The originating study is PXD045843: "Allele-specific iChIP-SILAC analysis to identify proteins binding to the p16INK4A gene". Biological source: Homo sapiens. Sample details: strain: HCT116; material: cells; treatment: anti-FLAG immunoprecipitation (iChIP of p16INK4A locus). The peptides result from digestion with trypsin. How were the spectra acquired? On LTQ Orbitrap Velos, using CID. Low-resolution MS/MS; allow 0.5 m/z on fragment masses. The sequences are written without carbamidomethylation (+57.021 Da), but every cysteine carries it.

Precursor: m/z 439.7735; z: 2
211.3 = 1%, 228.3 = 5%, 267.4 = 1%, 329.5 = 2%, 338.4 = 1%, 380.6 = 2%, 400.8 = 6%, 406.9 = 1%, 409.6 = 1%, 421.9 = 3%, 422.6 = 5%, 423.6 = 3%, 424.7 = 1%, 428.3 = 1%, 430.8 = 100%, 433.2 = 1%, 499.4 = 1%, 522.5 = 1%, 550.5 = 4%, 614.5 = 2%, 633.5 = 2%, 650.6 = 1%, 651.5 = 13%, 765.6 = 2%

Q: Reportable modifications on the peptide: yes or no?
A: Yes, it has a heavy SILAC label on K8.

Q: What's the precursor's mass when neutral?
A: Taking the proton mass 1.00728 off the m/z and then multiplying by 2 gives 877.532 Da.

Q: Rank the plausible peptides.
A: LNTGILNK[+6.0201] (prob. 99%)

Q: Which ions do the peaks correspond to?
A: b2+ (228.3); y3+ (380.6); p-H2O++ (430.8); b5+ (499.4); y5+ (550.5); y6+ (651.5)

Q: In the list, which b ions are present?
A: b2 and b5.

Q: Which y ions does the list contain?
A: y3, y5 and y6.

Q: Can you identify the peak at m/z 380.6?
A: For m/z 380.6, the assignment is y3+: the last 3 residues (LNK), charge 1+.